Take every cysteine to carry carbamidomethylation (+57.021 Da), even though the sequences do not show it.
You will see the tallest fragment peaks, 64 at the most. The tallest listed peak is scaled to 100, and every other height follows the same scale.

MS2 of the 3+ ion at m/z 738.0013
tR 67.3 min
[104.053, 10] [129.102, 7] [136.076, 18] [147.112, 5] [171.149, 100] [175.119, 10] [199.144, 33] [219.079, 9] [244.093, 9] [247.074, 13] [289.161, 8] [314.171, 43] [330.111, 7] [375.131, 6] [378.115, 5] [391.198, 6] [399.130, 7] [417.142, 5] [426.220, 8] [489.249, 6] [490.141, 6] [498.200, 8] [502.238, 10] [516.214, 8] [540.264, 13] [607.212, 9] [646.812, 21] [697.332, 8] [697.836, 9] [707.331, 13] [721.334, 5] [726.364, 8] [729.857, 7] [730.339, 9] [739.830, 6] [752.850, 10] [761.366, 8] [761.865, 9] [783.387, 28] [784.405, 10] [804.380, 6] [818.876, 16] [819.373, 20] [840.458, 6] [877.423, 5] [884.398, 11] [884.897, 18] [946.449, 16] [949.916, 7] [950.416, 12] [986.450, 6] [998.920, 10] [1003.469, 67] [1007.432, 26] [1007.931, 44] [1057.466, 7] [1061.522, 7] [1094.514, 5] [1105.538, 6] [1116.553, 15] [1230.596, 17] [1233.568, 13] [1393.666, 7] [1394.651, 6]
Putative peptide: VVDMMDQYNIGYGSVNHNR
Estimated confidence: firm
Runners-up: nothing close
Formula: C93H142N28O31S2
Calculated monoisotopic mass: 2210.9837 Da
Intensity explained: 77%
Bonds covered: 16 of 18
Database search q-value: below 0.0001
Interpreted peaks: 104.05: imm M; 136.08: imm Y; 171.15: a2; 175.12: y1; 199.14: b2; 219.08: DM-CO internal; 244.09: DQ internal; 247.07: DM internal; 289.16: y2; 314.17: b3; 375.13: MDQ internal; 378.12: DMM internal; 391.20: YNI internal; 426.22: y3; 502.24: y9^2+; 540.26: y4; 697.33: y12^2+; 697.84: y12^2+ isotope; 726.36: y6; 752.85: y13-NH3^2+; 761.37: y13^2+; 761.87: y13^2+ isotope; 783.39: y7; 818.88: y14^2+; 819.37: y14^2+ isotope; 884.40: y15^2+; 884.90: y15^2+ isotope; 946.45: y8; 949.92: y16^2+; 950.42: y16^2+ isotope; 986.45: y9-NH3; 998.92: y17-NH3^2+; 1003.47: y9; 1007.43: y17^2+; 1007.93: y17^2+ isotope; 1116.55: y10; 1230.60: y11; 1393.67: y12

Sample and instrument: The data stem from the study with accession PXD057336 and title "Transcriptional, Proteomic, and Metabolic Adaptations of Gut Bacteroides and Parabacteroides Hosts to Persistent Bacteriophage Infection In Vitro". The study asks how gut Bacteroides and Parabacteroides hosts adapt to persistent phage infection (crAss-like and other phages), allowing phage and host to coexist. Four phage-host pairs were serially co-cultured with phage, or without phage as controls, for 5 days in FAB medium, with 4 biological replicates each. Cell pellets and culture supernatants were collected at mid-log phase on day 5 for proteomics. Digestion: trypsin. The spectra come from Orbitrap Exploris 480, and fragmentation was by HCD.